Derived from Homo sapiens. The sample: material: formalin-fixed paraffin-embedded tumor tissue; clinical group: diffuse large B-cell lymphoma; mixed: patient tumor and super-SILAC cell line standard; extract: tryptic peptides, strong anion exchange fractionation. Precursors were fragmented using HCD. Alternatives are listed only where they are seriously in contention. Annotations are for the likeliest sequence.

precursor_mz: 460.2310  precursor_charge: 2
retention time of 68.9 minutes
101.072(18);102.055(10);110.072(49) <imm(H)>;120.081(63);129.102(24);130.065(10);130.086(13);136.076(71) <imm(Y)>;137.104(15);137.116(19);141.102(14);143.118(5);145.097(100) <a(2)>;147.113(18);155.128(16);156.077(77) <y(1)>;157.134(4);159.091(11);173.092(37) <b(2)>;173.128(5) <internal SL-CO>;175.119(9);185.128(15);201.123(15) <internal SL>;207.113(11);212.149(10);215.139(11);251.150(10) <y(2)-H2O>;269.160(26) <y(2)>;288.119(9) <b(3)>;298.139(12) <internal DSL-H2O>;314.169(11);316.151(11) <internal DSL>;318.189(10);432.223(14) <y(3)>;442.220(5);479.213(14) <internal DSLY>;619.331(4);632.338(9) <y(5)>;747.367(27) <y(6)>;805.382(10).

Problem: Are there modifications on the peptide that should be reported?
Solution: Modifications to report: none.

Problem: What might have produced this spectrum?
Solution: TADSLYLH
Certainty: 98%
Could also be: nothing close

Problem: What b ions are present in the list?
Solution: b2 and b3.